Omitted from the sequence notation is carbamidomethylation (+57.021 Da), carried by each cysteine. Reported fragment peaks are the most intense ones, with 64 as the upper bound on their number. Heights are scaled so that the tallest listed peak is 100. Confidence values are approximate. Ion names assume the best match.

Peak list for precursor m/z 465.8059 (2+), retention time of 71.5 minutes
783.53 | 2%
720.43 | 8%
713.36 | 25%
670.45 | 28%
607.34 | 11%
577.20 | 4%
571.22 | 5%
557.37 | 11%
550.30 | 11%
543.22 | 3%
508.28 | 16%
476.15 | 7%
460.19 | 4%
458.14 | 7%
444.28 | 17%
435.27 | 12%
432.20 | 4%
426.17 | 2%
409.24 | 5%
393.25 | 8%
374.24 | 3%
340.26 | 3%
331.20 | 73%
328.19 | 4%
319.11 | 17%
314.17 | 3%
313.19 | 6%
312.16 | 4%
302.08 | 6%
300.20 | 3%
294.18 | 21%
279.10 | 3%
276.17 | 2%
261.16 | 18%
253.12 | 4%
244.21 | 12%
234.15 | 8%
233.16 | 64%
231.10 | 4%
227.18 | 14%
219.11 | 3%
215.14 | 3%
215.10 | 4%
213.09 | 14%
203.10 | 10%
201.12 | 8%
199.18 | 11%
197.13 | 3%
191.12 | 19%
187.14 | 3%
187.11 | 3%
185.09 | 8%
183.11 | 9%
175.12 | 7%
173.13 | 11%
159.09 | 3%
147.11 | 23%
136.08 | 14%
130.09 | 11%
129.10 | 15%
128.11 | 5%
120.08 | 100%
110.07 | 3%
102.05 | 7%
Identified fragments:
immonium F: 120.08
y1-H2O: 129.10
y1-NH3: 130.09
y1: 147.11
int. PS: 185.09
int. II-CO: 199.18
int. II: 227.18
a2: 233.16
y2: 234.15
b2: 261.16
y3-H2O: 313.19
y3-NH3: 314.17
y3: 331.20
int. IIL: 340.26
b3: 374.24
y4: 444.28
y5: 557.37
y6: 670.45
y7: 783.53
Match: FIILLPSK (prob. 99%)
Calculated monoisotopic mass: 929.5950 Da | Precursor mass error: +2.4 ppm | Intensity explained: 55% | Bond coverage: 7 of 7 | Protein: Dedicator of cytokinesis protein (EHI_151250, C4LSG8) | Residues: 2033-2040 | Species: Entamoeba histolytica | Neutral mass: 929.597 Da

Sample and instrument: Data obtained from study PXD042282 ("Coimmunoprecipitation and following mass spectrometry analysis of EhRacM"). Sample organism: Entamoeba histolytica HM-1:IMSS. The sample: strain: HM-1:IMSS; material: trophozoites; genotype: empty vector (pEhEx-HA mock); treatment: DSP crosslinking; medium: BIS medium; extract: anti-HA co-immunoprecipitation eluate. Digestion protease: trypsin. Spectra were acquired on Orbitrap Fusion Lumos.